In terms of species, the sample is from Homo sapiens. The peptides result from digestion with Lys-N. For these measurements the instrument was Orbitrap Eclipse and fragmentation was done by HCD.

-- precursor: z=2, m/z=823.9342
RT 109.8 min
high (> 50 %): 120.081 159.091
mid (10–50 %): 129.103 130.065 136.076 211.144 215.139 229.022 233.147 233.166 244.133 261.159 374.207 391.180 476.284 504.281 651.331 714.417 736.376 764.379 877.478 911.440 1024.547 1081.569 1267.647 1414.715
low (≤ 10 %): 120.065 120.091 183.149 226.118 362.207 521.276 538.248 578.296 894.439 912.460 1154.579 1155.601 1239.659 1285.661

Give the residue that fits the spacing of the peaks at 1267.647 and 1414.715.
Gap: 147.068 | Match: phenylalanine (F) | Residue mass: 147.068

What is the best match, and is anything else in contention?
- KDFLPLYFGWFLT: 99%

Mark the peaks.
mz,ion
120.065,y1
120.081,Imm-F
136.076,Imm-Y
159.091,Imm-W
183.149,internal LP-CO
211.144,internal LP
215.139,y2-H2O
226.118,b2-H2O
233.147,y2
233.166,internal FL-CO
261.159,internal FL
362.207,y3-H2O
374.207,internal PLY
476.284,a4
504.281,b4
521.276,internal PLYF
578.296,internal PLYFG
714.417,b6
764.379,internal PLYFGW
877.478,b7
1024.547,b8
1081.569,b9
1239.659,a10
1267.647,b10
1414.715,b11

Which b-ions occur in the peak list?
b4, b6, b7, b8, b9, b10 and b11.